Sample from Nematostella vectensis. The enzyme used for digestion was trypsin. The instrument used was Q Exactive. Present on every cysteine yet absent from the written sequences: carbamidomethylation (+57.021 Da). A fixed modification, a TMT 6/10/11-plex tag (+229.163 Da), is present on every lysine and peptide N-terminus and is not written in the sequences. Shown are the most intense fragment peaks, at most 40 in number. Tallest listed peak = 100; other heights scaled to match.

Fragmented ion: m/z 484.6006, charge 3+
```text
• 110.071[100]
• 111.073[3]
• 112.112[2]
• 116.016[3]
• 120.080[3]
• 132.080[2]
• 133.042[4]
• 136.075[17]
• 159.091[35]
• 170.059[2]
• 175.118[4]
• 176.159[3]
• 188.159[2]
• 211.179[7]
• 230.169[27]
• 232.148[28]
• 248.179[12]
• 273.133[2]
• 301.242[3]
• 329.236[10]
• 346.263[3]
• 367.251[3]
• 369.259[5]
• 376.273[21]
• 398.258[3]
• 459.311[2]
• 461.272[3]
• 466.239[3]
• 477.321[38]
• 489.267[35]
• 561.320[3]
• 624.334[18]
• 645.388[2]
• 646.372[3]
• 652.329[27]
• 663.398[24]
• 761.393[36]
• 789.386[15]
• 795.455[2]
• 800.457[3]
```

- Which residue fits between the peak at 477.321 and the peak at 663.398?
  The observed gap, 186.077, agrees with the residue mass of tryptophan (W), 186.079.

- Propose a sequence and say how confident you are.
  VCYHWTK (0.99)

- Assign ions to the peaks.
  110.071,imm H
111.073,imm H M+1
133.042,imm C(cam)
136.075,imm Y
159.091,imm W
230.169,intact tag
301.242,a1
329.236,b1
376.273,y1
459.311,y2-H2O
461.272,a2
477.321,y2
489.267,b2
624.334,a3
645.388,y3-H2O
646.372,y3-NH3
652.329,b3
663.398,y3
761.393,a4
789.386,b4
800.457,y4

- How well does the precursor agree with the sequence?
  theoretical_mz=484.6005; error=+0.2 ppm.

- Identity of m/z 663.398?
  The peak at m/z 663.398 is y3: the last 3 residues (WTK), charge 1+.

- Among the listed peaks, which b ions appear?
  b1, b2, b3 and b4.